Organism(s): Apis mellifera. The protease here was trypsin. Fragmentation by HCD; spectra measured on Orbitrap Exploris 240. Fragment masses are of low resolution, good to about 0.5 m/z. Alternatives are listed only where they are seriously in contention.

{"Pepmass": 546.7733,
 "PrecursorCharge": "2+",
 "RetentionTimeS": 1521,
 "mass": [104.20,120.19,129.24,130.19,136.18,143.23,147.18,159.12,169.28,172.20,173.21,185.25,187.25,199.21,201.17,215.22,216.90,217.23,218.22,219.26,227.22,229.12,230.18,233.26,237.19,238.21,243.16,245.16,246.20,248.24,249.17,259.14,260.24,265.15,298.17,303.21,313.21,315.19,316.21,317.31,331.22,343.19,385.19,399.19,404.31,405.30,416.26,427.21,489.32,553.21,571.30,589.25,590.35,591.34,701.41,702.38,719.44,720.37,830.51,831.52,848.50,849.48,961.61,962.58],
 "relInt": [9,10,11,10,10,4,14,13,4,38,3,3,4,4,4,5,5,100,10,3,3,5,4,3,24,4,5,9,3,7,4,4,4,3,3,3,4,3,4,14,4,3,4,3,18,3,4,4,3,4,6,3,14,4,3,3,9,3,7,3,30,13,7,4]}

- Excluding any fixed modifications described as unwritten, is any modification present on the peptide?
  No, nothing to report.

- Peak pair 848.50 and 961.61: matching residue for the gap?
  Delta = 113.11; match: leucine or isoleucine (L/I) (residue mass 113.08).

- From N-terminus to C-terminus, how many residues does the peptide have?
  It has 9 residues.

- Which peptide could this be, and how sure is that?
  MIEEWSGIK
Certainty: confident, 99%

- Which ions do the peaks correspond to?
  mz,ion
217.23,a2
848.50,y7
404.31,y4
147.18,y1
590.35,y5
317.31,y3
159.12,imm(W)
849.48,y7 13C
129.24,y1-H2O
719.44,y6
245.16,b2
961.61,y8
830.51,y7-H2O
962.58,y8 13C
260.24,y2
591.34,y5 13C
227.22,b2-H2O
720.37,y6 13C
702.38,y6-NH3
701.41,y6-H2O
405.30,y4 13C

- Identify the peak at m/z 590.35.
  The signal at m/z 590.35 corresponds to y5, namely the last 5 residues (WSGIK), charge 1+.

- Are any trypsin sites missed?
  No, none.

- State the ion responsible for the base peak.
  m/z 217.23 is labelled a2, which refers to the first 2 residues (MI), charge 1+, minus CO.

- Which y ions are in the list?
  y1, y2, y3, y4, y5, y6, y7 and y8.